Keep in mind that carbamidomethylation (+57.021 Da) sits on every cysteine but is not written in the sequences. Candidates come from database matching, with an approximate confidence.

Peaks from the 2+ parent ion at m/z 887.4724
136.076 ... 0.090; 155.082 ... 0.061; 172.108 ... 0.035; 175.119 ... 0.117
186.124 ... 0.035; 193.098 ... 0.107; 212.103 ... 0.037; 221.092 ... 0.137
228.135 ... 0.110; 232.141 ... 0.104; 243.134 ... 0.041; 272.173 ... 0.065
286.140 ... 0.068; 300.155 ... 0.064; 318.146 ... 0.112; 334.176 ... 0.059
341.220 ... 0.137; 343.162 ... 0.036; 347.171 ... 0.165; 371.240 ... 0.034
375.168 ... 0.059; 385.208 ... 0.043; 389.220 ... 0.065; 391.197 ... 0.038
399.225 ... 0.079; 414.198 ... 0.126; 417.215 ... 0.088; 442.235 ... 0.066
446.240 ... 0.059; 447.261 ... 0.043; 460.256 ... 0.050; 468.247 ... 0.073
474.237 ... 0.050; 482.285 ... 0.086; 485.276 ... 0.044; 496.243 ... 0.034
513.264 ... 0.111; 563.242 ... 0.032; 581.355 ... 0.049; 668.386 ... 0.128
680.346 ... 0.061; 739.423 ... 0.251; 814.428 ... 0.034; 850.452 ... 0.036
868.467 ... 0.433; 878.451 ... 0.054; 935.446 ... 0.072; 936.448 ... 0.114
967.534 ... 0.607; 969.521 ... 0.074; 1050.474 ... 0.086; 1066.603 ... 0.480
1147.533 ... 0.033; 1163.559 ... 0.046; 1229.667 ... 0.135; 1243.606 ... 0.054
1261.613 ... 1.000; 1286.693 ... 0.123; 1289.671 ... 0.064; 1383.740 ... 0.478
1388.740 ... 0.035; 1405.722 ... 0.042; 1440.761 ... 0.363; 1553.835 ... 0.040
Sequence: GYLGPGYVVEASVGHIR
ID confidence: 90%
Other possibilities: -
Calculated mass: 1772.9210 Da
Intensity explained: 56%
Bonds covered: 13 of 16
Source protein: DNA topoisomerase 1 (topA, A0ABY3Z1Z7)
Location: 29-45
Species: Streptomyces rimosus
Precursor neutral mass: 1772.930 Da
Stretches of unproven order: G1-Y2, G14-I16
Ion assignments:
136.076 ... 0.090 "immonium Y"; 155.082 ... 0.061 "internal GP"; 172.108 ... 0.035 "n/a"; 175.119 ... 0.117 "y1"
186.124 ... 0.035 "n/a"; 193.098 ... 0.107 "a2"; 212.103 ... 0.037 "internal GPG"; 221.092 ... 0.137 "b2"
228.135 ... 0.110 "n/a"; 232.141 ... 0.104 "n/a"; 243.134 ... 0.041 "n/a"; 272.173 ... 0.065 "n/a"
286.140 ... 0.068 "n/a"; 300.155 ... 0.064 "internal VEA"; 318.146 ... 0.112 "internal PGY"; 334.176 ... 0.059 "b3"
341.220 ... 0.137 "n/a"; 343.162 ... 0.036 "n/a"; 347.171 ... 0.165 "n/a"; 371.240 ... 0.034 "n/a"
375.168 ... 0.059 "internal GPGY"; 385.208 ... 0.043 "n/a"; 389.220 ... 0.065 "n/a"; 391.197 ... 0.038 "b4"
399.225 ... 0.079 "internal VVEA"; 414.198 ... 0.126 "n/a"; 417.215 ... 0.088 "internal PGYV"; 442.235 ... 0.066 "n/a"
446.240 ... 0.059 "n/a"; 447.261 ... 0.043 "n/a"; 460.256 ... 0.050 "n/a"; 468.247 ... 0.073 "n/a"
474.237 ... 0.050 "n/a"; 482.285 ... 0.086 "y4"; 485.276 ... 0.044 "n/a"; 496.243 ... 0.034 "n/a"
513.264 ... 0.111 "n/a"; 563.242 ... 0.032 "n/a"; 581.355 ... 0.049 "y5"; 668.386 ... 0.128 "y6"
680.346 ... 0.061 "n/a"; 739.423 ... 0.251 "y7"; 814.428 ... 0.034 "n/a"; 850.452 ... 0.036 "y8-H2O"
868.467 ... 0.433 "y8"; 878.451 ... 0.054 "n/a"; 935.446 ... 0.072 "n/a"; 936.448 ... 0.114 "n/a"
967.534 ... 0.607 "y9"; 969.521 ... 0.074 "n/a"; 1050.474 ... 0.086 "n/a"; 1066.603 ... 0.480 "y10"
1147.533 ... 0.033 "n/a"; 1163.559 ... 0.046 "n/a"; 1229.667 ... 0.135 "y11"; 1243.606 ... 0.054 "n/a"
1261.613 ... 1.000 "n/a"; 1286.693 ... 0.123 "y12"; 1289.671 ... 0.064 "n/a"; 1383.740 ... 0.478 "y13"
1388.740 ... 0.035 "n/a"; 1405.722 ... 0.042 "n/a"; 1440.761 ... 0.363 "y14"; 1553.835 ... 0.040 "y15"

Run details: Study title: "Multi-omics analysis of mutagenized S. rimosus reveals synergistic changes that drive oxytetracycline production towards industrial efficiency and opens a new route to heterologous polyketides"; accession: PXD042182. The sample analysed here came from Streptomyces rimosus subsp. rimosus. Digested with trypsin. Acquisition instrument: Q Exactive HF. Charge deconvolution was applied to those fragments whose charge was readable.